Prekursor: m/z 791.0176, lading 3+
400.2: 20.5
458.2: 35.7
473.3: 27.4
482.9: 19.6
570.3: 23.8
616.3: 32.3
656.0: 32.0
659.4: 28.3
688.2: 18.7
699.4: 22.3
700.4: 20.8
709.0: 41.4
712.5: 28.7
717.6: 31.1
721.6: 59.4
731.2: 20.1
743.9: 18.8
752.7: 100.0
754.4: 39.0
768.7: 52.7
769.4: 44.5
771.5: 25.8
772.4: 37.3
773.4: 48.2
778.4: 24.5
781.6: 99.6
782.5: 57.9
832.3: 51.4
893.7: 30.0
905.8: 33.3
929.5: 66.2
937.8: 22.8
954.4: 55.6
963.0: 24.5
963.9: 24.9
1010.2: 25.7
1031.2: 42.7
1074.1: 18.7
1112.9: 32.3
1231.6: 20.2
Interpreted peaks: 929.5 (y7) | 1231.6 (y10) | 616.3 (y10(2+)) | 731.2 (y12(2+)) | 832.3 (y15(2+)) | 721.6 (b16(2+)) | 1112.9 (b22(2+)) | 778.4 (b9-18)
Best hit: AGGGEAQ(deam)HSGGMVGNMFSQAWYK
Estimated probability: 50%
Also possible: AGGGEAQHSGGMVGNMFSQAWYK via the M+1 peak, 20%; none of these, 30%

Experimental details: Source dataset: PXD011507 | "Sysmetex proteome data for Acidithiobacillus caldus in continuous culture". The sample originates from Acidithiobacillus caldus. The protease used was trypsin. Instrument and fragmentation method: LTQ Orbitrap Elite, CID. Low-resolution MS/MS; allow 0.5 m/z on fragment masses.